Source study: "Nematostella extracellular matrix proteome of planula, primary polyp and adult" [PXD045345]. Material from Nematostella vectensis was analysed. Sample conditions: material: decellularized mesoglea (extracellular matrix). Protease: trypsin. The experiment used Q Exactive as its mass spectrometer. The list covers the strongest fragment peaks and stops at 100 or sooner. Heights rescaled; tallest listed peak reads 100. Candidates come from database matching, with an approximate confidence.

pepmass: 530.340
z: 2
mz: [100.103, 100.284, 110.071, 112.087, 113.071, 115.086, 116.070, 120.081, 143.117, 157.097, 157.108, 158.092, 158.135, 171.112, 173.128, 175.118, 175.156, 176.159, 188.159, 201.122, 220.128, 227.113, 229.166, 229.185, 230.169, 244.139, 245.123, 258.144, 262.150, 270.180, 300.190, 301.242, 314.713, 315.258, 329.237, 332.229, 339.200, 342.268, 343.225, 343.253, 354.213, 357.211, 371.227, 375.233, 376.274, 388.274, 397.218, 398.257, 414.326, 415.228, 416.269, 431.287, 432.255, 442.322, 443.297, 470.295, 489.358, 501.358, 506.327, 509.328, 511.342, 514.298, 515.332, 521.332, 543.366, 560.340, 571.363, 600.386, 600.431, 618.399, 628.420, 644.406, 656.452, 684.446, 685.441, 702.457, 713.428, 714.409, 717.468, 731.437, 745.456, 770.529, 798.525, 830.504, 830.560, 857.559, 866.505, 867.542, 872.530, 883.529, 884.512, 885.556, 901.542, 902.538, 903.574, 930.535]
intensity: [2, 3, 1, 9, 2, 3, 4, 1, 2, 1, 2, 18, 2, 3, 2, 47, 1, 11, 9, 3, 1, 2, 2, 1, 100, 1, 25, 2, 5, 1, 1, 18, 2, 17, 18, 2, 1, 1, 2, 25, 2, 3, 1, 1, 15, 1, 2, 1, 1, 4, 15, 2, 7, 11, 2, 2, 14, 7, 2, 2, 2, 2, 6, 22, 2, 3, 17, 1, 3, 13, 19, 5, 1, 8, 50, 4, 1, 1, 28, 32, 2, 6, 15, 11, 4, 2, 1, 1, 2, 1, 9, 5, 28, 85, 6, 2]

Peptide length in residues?
The peptide is 8 residues long.

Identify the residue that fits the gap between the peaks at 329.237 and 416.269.
Observed difference: 87.032. Matching residue: serine (S). Residue mass: 87.032.

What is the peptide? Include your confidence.
(tmt)-VSLVGLSR - 0.98

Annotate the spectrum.
m/z 112.087: immonium R-NH3
m/z 157.108: y1-H2O
m/z 158.092: y1-NH3
m/z 175.118: y1
m/z 230.169: tag ion
m/z 244.139: y2-H2O
m/z 245.123: y2-NH3
m/z 258.144: int GLS
m/z 262.150: y2
m/z 270.180: int LVG
m/z 300.190: int SLV
m/z 301.242: a1
m/z 329.237: b1
m/z 357.211: int SLVG
m/z 375.233: y3
m/z 388.274: a2
m/z 398.257: b2-H2O
m/z 415.228: y4-NH3
m/z 416.269: b2
m/z 432.255: y4
m/z 501.358: a3
m/z 511.342: b3-H2O
m/z 514.298: y5-NH3
m/z 521.332: parent-H2O++
m/z 628.420: b4
m/z 644.406: y6
m/z 685.441: b5
m/z 713.428: y7-H2O
m/z 714.409: y7-NH3
m/z 731.437: y7
m/z 770.529: a6
m/z 798.525: b6
m/z 857.559: a7
m/z 867.542: b7-H2O
m/z 885.556: b7

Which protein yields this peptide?
COMM domain-containing protein (NEMVEDRAFT_v1g116741, A7SFX4), residues 86 to 93.